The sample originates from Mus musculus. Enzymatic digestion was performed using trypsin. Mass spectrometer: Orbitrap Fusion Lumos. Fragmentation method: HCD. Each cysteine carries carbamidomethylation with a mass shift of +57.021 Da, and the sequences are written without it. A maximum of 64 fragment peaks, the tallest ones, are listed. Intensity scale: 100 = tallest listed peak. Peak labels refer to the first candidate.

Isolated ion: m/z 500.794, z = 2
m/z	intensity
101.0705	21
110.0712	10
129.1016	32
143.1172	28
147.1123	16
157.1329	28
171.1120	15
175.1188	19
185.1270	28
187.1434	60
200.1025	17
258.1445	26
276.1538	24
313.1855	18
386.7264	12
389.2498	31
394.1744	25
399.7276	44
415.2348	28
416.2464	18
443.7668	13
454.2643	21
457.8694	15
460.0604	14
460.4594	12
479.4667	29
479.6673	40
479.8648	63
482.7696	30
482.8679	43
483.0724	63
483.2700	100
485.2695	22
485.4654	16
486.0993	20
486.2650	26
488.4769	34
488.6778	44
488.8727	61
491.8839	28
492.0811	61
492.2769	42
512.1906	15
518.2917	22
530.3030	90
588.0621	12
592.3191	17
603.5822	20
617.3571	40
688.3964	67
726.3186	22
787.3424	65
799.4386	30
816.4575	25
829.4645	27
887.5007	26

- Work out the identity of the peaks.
  101.0705 -> imm Q, 129.1016 -> y1-18, 147.1123 -> y1, 157.1329 -> a2, 185.1270 -> b2, 313.1855 -> b3, 389.2498 -> y2, 399.7276 -> y6-18^2, 492.2769 -> parent-17^2, 518.2917 -> y3, 617.3571 -> y4, 688.3964 -> y5, 816.4575 -> y6

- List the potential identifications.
  IAQAVEK(+114.04)K [high]

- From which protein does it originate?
  Beta-enolase (Eno3, P21550), residues 328 to 335.

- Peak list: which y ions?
  y1, y2, y3, y4, y5 and y6.

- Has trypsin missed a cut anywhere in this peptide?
  It has none.